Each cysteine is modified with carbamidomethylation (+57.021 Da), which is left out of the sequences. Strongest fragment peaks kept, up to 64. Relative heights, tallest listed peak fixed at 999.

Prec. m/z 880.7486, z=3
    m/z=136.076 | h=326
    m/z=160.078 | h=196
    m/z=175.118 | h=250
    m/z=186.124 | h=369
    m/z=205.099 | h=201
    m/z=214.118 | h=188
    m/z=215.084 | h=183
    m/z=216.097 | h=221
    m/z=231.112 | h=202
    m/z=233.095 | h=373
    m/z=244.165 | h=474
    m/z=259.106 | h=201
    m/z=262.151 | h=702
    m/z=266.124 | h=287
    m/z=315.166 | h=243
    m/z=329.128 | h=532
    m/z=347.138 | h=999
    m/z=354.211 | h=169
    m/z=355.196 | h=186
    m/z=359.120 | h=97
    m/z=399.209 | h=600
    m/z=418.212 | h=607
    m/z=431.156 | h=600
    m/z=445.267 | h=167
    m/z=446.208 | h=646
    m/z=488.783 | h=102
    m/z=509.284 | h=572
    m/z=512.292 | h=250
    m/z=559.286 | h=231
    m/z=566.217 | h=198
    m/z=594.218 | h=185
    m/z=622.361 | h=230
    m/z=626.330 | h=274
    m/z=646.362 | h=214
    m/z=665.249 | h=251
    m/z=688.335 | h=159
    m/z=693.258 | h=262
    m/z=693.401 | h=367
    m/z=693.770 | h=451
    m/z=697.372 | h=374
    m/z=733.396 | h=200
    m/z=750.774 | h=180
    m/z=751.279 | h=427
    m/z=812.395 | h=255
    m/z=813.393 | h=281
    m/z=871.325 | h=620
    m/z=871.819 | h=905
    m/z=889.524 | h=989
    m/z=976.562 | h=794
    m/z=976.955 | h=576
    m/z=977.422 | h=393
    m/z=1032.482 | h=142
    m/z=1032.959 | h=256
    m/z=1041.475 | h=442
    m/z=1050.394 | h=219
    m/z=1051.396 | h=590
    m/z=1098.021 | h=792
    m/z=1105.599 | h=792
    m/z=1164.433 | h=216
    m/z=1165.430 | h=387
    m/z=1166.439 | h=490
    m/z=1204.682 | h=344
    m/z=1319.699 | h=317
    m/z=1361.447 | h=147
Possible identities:
  MTNVLEGDSMDQDVESPVAIHQPK (99%)
Modifications: none
Calculated mass: 2639.2207 Da
Matched intensity: 55%
Cleavages seen: 14 of 23
Protein match: G protein-activated inward rectifier potassium channel 2 (KCNJ6, P48051)
Position in protein: 8-31
Precursor neutral mass: 2639.224 Da
Stretches of unproven order: M1-T2, G7-Q12, P17-V18, H21-Q22, P23-K24
Peak identities:
- 186.124: int(NV-28)
- 205.099: a2
- 214.118: int(NV)
- 215.084: b2-18
- 216.097: int(TN)
- 233.095: b2
- 244.165: y2
- 266.124: int(HQ)
- 315.166: int(TNV)
- 329.128: b3-18
- 347.138: b3
- 354.211: y3-18
- 355.196: y3-17
- 359.120: int(DQD)
- 418.212: a4
- 445.267: y8^2
- 446.208: b4
- 488.783: y9^2
- 509.284: y4
- 559.286: b5
- 622.361: y5
- 688.335: b6
- 693.401: y6
- 889.524: y8
- 976.562: y9
- 976.955: y18^2
- 1032.482: y19-18^2
- 1032.959: y19-17^2
- 1041.475: y19^2
- 1098.021: y20^2
- 1105.599: y10
- 1204.682: y11
- 1319.699: y12

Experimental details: Source species: Homo sapiens. Fragmentation type: HCD.